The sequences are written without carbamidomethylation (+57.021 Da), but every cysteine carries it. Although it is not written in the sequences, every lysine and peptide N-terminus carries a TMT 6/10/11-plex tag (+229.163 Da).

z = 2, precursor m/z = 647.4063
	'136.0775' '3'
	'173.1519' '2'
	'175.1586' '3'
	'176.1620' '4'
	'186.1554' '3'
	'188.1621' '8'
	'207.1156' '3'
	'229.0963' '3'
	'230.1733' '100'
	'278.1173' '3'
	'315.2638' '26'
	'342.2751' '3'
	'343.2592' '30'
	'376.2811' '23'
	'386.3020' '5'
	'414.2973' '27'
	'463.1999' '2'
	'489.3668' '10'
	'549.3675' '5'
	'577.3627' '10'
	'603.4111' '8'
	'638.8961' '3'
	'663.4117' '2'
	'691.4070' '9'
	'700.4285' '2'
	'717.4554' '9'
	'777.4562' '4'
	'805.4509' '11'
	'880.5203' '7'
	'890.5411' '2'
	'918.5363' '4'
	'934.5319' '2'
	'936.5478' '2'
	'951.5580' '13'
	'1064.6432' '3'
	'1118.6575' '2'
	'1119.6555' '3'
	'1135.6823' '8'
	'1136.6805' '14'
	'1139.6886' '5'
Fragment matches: 376.2811 y1 +K, 489.3668 y2 +L, 603.4111 y3 +N, 717.4554 y4 +N, 880.5203 y5 +Y, 951.5580 y6 +A, 343.2592 b1 +I, 414.2973 b2 +A, 577.3627 b3 +Y, 691.4070 b4 +N, 805.4509 b5 +N, 918.5363 b6 +L, 700.4285 y4-NH3, 934.5319 y6-NH3, 315.2638 a1, 386.3020 a2, 549.3675 a3, 663.4117 a4, 777.4562 a5, 890.5411 a6, 638.8961 p-NH3²⁺, 229.0963 int. NN, 278.1173 int. YN, 463.1999 int. AYNN, 136.0775 immonium Y, 230.1733 intact tag
Match: IAYNNLK, confident
Mods: only the fixed ones; Calculated mass: 1292.7858 Da; Precursor error: +9.4 ppm; Matched intensity: 84%; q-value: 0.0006; Observed mass: 1292.798 Da; Order taken from the database: none

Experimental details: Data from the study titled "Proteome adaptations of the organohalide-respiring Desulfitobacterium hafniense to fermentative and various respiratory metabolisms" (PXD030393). This one is from Desulfitobacterium hafniense DCB-2. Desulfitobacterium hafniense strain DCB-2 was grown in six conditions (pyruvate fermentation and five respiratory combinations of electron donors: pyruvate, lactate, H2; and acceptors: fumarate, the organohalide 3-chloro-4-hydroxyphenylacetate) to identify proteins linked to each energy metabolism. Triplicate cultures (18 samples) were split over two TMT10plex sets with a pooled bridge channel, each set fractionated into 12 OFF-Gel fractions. Recorded for this sample: strain: DCB-2; material: cells; extract: OFF-Gel peptide fraction; fraction: 12. The proteins had been digested by trypsin. Mass spectrometer: Orbitrap Fusion Lumos. Fragmentation method: HCD.